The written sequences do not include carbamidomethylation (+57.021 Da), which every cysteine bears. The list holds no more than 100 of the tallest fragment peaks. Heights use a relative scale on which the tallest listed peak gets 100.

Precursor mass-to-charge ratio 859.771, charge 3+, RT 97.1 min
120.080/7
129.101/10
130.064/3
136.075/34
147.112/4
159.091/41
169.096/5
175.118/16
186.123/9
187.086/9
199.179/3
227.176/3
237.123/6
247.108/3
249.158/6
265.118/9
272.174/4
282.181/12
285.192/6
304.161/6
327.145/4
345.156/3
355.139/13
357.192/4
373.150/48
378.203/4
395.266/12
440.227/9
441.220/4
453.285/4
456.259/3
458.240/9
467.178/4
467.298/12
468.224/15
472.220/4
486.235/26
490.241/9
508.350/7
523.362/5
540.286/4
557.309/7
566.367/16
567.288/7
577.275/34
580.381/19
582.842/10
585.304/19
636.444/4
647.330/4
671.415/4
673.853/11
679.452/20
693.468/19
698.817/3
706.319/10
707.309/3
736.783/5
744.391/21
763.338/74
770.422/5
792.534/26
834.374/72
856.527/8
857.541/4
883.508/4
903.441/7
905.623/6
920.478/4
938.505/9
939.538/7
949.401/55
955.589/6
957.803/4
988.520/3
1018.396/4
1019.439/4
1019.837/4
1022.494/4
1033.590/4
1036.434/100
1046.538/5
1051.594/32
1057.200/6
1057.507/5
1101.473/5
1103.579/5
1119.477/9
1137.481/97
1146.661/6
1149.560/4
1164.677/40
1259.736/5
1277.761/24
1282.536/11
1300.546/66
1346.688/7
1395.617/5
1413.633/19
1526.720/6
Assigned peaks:
y_1 175.118
y_2 304.161
y_3 490.241
y_4 577.275
y_5 706.319
y_6 763.338
y_7 834.374
y_8 949.401
y_9 1036.434
y_10 1137.481
y_11 1300.546
y_12 1413.633
y_13 1526.720
y_19 2+ 1046.538
b_3 373.150
b_4 486.235
b_5 585.304
b_7 770.422
b_9 938.505
b_10 1051.594
b_11 1164.677
b_11 2+ 582.842
b_12 1277.761
y_10-H2O 1119.477
y_11-H2O 1282.536
y_12-H2O 1395.617
b_3-H2O 355.139
b_4-H2O 468.224
b_5-H2O 567.288
b_10-H2O 1033.590
b_11-H2O 1146.661
a_3 345.156
a_4 458.240
a_5 557.309
internal PA 169.096
internal GK 186.123
internal IL-CO 199.179
internal IL 227.176
internal YT-CO 237.123
internal YT-H2O 247.108
internal YT 265.118
internal PAI 282.181
internal VGK 285.192
internal GWI 357.192
internal LYT 378.203
internal PAIL 395.266
internal GWIV 456.259
internal YTSD 467.178
internal PAILL 508.350
internal PAILLY 671.415
Y immonium 136.075
W immonium 159.091
Peptide matches:
* EGWIVGKPAILLYTSDAGESWER | very strong
Modifications: none
Calculated mass: 2576.2911 Da
Cleavages seen: 18 of 22
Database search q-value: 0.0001
Protein: Photosynthesis system II assembly factor Ycf48/Hcf136-like domain-containing protein (KIW84_074030, A0A9D4ZY36)
Protein positions: 147-169

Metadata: The sample analysed here came from Lathyrus oleraceus. Sample details: material: chloroplast membrane fraction; extract: sucrose gradient membrane fraction, in-gel tryptic digest. The sample was digested using trypsin. The measurements were made on Orbitrap Eclipse.